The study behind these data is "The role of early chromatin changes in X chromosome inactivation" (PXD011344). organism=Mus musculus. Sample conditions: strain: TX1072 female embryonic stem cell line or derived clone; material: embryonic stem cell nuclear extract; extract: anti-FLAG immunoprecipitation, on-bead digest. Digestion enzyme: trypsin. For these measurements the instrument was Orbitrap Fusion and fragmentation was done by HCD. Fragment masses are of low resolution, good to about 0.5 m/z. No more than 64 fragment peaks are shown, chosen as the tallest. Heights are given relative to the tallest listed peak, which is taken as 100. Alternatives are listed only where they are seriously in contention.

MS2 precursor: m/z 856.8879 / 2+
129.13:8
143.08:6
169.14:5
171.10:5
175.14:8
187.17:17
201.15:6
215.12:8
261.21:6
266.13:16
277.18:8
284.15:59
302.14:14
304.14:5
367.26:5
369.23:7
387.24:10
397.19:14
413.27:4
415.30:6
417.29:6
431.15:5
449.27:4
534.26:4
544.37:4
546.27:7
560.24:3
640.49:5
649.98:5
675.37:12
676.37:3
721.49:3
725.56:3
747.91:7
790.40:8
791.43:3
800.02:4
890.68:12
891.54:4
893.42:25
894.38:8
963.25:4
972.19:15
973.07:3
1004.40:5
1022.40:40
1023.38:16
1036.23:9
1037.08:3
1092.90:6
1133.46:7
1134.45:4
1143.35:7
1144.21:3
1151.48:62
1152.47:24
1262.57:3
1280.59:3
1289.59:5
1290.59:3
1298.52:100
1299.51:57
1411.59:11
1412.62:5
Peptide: LSTIFEECDEELER
Estimated confidence: very high
PTMs: none; Chemical formula: C72H113N17O29S; Theoretical neutral mass: 1711.7611 Da; Error: +0.1 ppm; Cleavages seen: 12 of 13; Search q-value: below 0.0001
Peak annotations:
129.13:8 ?
143.08:6 ?
169.14:5 ?
171.10:5 ?
175.14:8 y_1
187.17:17 ?
201.15:6 b_2
215.12:8 ?
261.21:6 ?
266.13:16 ?
277.18:8 ?
284.15:59 b_3-H2O
302.14:14 b_3
304.14:5 y_2
367.26:5 ?
369.23:7 ?
387.24:10 a_4
397.19:14 b_4-H2O
413.27:4 ?
415.30:6 b_4
417.29:6 y_3
431.15:5 ?
449.27:4 ?
534.26:4 a_5
544.37:4 b_5-H2O
546.27:7 y_4
560.24:3 ?
640.49:5 ?
649.98:5 y_10^2+
675.37:12 y_5
676.37:3 y_5 isotope
721.49:3 ?
725.56:3 ?
747.91:7 ?
790.40:8 y_6
791.43:3 y_6 isotope
800.02:4 ?
890.68:12 ?
891.54:4 ?
893.42:25 y_7
894.38:8 y_7 isotope
963.25:4 ?
972.19:15 ?
973.07:3 ?
1004.40:5 y_8-H2O
1022.40:40 y_8
1023.38:16 y_8 isotope
1036.23:9 ?
1037.08:3 ?
1092.90:6 ?
1133.46:7 y_9-H2O
1134.45:4 ?
1143.35:7 ?
1144.21:3 ?
1151.48:62 y_9
1152.47:24 y_9 isotope
1262.57:3 ?
1280.59:3 y_10-H2O
1289.59:5 ?
1290.59:3 ?
1298.52:100 y_10
1299.51:57 y_10 isotope
1411.59:11 y_11
1412.62:5 y_11 isotope